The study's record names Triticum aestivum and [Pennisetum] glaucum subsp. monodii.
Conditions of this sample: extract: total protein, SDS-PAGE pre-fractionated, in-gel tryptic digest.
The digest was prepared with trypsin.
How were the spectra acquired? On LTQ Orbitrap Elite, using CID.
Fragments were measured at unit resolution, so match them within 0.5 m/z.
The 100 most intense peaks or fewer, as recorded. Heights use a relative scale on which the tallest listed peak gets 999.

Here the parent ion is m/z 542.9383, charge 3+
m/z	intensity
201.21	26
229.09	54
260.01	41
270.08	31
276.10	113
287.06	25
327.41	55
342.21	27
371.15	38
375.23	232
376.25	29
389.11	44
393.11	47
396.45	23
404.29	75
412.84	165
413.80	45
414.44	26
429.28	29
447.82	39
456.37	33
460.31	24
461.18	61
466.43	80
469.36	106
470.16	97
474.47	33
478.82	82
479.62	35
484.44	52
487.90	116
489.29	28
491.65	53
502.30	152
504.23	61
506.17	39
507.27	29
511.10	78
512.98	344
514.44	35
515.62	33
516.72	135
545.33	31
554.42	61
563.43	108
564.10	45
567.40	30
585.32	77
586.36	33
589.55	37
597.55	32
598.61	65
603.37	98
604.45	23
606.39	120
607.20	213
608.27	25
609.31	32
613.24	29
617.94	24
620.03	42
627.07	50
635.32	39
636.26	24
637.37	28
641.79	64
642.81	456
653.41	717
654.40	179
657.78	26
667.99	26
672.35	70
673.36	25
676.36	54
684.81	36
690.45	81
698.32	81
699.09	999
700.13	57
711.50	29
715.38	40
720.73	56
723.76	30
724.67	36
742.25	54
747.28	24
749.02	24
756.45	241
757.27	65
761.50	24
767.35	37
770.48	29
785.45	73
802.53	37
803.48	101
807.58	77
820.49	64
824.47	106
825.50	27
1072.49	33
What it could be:
1. SGDELTSLK(carb)DYVTR | highly likely
Mods: carbamylation on K9; Chemical formula: C68H111N19O27; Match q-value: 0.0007; Measured neutral mass: 1625.793 Da; Order not shown by the fragments: G2-L5, D10-Y11, T13-R14
Peak identities: y2 = 276.10 | y3 = 375.23 | y5 = 653.41 | y6 = 824.47 | y6^2 = 412.84 | y7^2 = 469.36 | y8^2 = 512.98 | y9^2 = 563.43 | y13^2 = 770.48 | b5 = 502.30 | b6 = 603.37 | b7 = 690.45 | b8 = 803.48 | b9^2 = 487.90 | b6-H2O = 585.32 | b9-H2O^2 = 478.82 | y3 13C = 376.25 | b6-H2O 13C = 586.36 | b6 13C = 604.45 | y5 13C = 654.40 | y6 13C = 825.50